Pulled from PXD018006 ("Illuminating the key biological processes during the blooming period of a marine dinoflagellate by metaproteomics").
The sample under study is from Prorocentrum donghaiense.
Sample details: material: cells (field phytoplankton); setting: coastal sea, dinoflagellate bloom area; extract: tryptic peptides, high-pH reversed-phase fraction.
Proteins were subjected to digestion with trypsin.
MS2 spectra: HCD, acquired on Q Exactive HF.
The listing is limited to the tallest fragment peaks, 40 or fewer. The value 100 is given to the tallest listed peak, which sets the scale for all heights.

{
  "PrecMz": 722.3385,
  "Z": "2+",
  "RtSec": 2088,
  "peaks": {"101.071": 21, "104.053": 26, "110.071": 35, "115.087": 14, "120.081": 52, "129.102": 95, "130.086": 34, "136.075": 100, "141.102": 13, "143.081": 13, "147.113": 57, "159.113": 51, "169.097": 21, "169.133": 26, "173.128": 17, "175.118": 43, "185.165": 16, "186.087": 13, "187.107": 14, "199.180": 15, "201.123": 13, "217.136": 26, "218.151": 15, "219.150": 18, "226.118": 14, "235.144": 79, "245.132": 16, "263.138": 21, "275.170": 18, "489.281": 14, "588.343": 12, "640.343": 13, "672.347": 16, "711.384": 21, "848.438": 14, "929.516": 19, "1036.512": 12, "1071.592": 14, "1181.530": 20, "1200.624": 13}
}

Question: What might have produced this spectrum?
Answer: YVSDMHAAFFGAK, very high, 99%

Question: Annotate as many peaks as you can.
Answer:
m/z 104.05: imm. M
m/z 110.07: imm. H
m/z 115.09: internal-AA-CO
m/z 120.08: imm. F
m/z 129.10: y1-H2O
m/z 130.09: y1-NH3
m/z 136.08: imm. Y
m/z 143.08: internal-AA
m/z 147.11: y1
m/z 159.11: internal-VS-CO
m/z 169.10: internal-VS-H2O
m/z 187.11: internal-VS
m/z 201.12: y2-NH3
m/z 218.15: y2
m/z 235.14: a2
m/z 245.13: b2-H2O
m/z 263.14: b2
m/z 275.17: y3
m/z 640.34: y6
m/z 711.38: y7
m/z 848.44: y8
m/z 1181.53: y11